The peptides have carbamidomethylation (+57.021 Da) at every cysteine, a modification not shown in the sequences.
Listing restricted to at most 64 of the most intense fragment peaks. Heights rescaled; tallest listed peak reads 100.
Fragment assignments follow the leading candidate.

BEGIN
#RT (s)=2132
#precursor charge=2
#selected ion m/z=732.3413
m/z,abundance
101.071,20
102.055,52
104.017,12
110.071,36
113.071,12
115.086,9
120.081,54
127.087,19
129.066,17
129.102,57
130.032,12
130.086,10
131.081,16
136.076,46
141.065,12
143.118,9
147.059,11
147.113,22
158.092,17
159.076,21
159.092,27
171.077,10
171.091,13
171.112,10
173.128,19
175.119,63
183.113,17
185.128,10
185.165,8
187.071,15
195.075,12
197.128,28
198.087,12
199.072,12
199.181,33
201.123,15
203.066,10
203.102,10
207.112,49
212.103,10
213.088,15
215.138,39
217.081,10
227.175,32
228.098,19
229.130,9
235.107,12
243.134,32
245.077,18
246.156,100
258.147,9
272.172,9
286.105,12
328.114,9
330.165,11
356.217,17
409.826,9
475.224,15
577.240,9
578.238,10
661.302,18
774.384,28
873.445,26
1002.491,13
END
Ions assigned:
  102.055 imm(E)
  131.081 a2
  141.065 b2-18
  158.092 y1-17
  159.076 b2
  159.092 imm(W)
  175.119 y1
  228.098 b3-18
  229.130 y2-17
  246.156 y2
  330.165 TEV internal
  475.224 y4
  661.302 y5
  774.384 y6
  873.445 y7
  1002.491 y8
Peptide matches:
  ASSDTEVLWNDAR [99%]
Elemental formula: C61H94N18O24
Calculated mass: 1462.6688 Da
Precursor mass error: -0.5 ppm
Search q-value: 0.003
Measured neutral mass: 1462.668 Da
Order not fixed by the main ion series: A1-S2, S3-T5, N10-D11

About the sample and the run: Digestion enzyme: trypsin. The data were collected using HCD fragmentation.